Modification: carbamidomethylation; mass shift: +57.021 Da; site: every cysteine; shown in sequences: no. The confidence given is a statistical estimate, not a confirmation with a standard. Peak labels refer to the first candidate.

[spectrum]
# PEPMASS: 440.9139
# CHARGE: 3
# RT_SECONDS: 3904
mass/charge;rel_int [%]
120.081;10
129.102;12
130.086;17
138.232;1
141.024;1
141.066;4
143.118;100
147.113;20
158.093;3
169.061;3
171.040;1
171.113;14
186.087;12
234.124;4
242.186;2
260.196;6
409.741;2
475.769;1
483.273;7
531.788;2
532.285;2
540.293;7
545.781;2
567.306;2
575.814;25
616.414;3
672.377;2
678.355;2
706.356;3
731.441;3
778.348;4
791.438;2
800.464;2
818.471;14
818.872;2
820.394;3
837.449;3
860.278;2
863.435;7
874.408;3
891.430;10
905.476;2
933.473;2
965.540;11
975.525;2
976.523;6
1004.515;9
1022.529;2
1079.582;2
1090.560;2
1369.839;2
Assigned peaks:
147.113,y1
260.196,y2
616.414,y5
731.441,y6
818.471,y7
409.741,y7(2+)
965.540,y8
483.273,y8(2+)
1079.582,y9
540.293,y9(2+)
575.814,y10(2+)
171.113,b2
129.102,y1-H2O
130.086,y1-NH3
242.186,y2-H2O
800.464,y7-H2O
567.306,y10-NH3(2+)
143.118,a2
158.093,int(AN-CO)
186.087,int(AN)
120.081,imm. F
Shortlist:
* GIANFSDRSLLK [0.99]
Modifications: none
Elemental formula: C58H97N17O18
Precursor error: +0.1 ppm
Bonds covered: 8 of 11
Source protein: CCR4-NOT transcription complex subunit 1 (LOC113504324, A0A7E5WNX7)
Location: 1146-1157
Organism: Trichoplusia ni
Neutral mass: 1319.720 Da

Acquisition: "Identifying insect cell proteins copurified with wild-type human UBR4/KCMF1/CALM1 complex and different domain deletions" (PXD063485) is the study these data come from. Biological source: Trichoplusia ni. Experimental condition: strain: High Five cells; material: purified recombinant human UBR4/KCMF1/CALM1 complex with copurified insect proteins; extract: HisTrap affinity and size-exclusion purification. Protease for the digest: trypsin. Tandem mass spectra were obtained on Orbitrap Exploris 480 by means of HCD fragmentation.